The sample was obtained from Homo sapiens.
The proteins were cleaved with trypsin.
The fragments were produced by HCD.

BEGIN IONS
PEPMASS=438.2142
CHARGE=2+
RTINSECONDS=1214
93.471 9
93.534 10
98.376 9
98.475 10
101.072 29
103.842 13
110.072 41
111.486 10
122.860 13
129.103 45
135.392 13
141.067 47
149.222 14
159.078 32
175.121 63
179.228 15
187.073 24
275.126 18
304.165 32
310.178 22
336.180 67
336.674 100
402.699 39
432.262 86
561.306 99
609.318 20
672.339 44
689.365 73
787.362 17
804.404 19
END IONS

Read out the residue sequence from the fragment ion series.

A neutral mass of 874.414 Da follows from the precursor at m/z 438.2142 with charge 2+.

The y series is read from the C-terminus and starts from water plus a proton (19.018):
y1 175.121: +156.103 = R
y2 304.165: +129.044 = E
y3 432.262: +128.097 = K
y4 561.306: +129.044 = E
y5 689.365: +128.059 = Q
From the last y ion to the intact peptide (MH+): 186.06 = a mass that would fit A + D, or E + G

Reading, N- to C-terminus: <186.06>QEKER (unresolved stretches are given as masses).

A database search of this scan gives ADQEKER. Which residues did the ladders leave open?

186.06: AD, 186.064 by calculation
The peptide's calculated mass is 874.414 Da.

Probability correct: 99%
Ions assigned: y5-NH3++ at 336.674, y4 at 561.306, y3 at 432.262, y5 at 689.365, y5-H2O++ at 336.180, y1 at 175.121, y5-NH3 at 672.339, y6++ at 402.699, y2 at 304.165, a2 at 159.078, Q immonium at 101.072, b2 at 187.073, y6-NH3 at 787.362